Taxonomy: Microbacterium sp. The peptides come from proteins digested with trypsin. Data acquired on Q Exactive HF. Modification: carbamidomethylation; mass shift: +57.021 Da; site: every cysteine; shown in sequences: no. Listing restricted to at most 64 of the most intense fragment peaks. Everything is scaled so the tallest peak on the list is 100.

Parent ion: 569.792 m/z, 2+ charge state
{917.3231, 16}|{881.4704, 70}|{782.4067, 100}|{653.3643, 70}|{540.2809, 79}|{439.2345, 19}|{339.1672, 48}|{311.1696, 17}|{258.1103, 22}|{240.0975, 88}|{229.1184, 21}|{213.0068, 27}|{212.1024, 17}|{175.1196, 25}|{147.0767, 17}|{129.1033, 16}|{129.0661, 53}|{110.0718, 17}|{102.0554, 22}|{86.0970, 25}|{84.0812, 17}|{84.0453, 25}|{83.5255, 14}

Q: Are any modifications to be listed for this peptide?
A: Modifications to report: none.

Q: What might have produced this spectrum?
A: EQVEITTYR
Conf.: 99%
Could also be: none

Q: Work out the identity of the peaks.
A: immonium E-18 = 84.05, immonium L/I = 86.10, a1 = 102.06, y1 = 175.12, internal VE = 229.12, b2-18 = 240.10, b2 = 258.11, b3-18 = 339.17, y3 = 439.23, y4 = 540.28, y5 = 653.36, y6 = 782.41, y7 = 881.47

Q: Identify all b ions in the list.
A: b2.